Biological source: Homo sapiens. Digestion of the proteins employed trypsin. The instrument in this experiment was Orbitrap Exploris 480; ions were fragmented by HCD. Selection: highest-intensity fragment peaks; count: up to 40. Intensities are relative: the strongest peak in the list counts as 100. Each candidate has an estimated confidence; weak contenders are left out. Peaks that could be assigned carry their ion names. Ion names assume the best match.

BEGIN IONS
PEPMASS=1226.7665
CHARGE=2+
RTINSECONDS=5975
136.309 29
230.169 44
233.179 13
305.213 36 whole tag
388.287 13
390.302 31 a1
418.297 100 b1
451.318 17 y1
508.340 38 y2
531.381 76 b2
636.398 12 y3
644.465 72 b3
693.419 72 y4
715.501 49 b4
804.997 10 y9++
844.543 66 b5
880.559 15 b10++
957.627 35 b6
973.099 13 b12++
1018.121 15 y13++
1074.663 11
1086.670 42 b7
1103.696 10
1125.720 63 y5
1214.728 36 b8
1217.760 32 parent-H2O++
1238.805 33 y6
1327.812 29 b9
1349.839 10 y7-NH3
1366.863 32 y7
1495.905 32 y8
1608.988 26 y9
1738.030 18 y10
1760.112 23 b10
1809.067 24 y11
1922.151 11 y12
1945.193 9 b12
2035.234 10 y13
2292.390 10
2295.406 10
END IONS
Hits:
* [TMTpro]-ILLAELEQLK[TMTpro]GQGK[TMTpro] (near certain)
PTMs: a TMTpro tag on the N-terminus, a TMTpro tag on K10 and a TMTpro tag on K14 | Calculated monoisotopic mass: 2451.5246 Da | Precursor error: -2.5 ppm | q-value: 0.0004 | Source protein: Vimentin (VIM, P08670) | Measured neutral mass: 2451.518 Da